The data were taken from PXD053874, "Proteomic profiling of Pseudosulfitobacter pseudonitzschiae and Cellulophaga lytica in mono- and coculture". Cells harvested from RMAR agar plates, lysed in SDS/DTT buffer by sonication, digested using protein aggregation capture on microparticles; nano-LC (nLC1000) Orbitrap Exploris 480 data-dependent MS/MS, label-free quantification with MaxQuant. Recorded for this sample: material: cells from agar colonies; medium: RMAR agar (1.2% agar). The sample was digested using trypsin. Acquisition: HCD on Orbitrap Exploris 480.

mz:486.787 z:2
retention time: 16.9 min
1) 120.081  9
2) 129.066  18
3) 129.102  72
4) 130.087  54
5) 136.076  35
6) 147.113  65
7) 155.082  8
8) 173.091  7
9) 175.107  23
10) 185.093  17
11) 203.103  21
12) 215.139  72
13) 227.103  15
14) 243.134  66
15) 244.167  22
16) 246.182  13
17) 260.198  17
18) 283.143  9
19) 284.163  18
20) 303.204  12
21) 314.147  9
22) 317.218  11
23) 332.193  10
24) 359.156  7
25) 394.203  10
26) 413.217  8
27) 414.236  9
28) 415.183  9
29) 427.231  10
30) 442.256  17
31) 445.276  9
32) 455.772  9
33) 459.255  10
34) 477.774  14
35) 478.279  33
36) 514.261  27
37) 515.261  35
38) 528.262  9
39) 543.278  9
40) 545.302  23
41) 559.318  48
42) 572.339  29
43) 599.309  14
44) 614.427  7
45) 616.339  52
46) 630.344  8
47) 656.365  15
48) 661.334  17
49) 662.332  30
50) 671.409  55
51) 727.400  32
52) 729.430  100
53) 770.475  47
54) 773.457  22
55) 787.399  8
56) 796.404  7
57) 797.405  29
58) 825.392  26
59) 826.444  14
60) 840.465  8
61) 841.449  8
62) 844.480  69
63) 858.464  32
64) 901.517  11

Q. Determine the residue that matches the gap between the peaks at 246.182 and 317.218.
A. The peaks are 71.036 apart, matching alanine (A) with residue mass 71.037.

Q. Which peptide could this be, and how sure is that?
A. KDDIALAVK (90%)

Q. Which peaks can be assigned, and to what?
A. y1 (147.113); y2 (246.182); y3 (317.218); y6 (614.427); y8 (844.480); b3 (359.156); b5 (543.278); b6 (656.365); b7 (727.400); y1-18 (129.102); y1-17 (130.087); b2-17 (227.103); parent-17^2 (478.279); DDIA internal (415.183)
Likely also present: AGATINLNAK/2 at m/z 486.78, with b2 (129.066); y3 (332.193); b5 (414.236); y4 (445.276); y5 (559.318); y7 (773.457); b9 (826.444); y9 (901.517)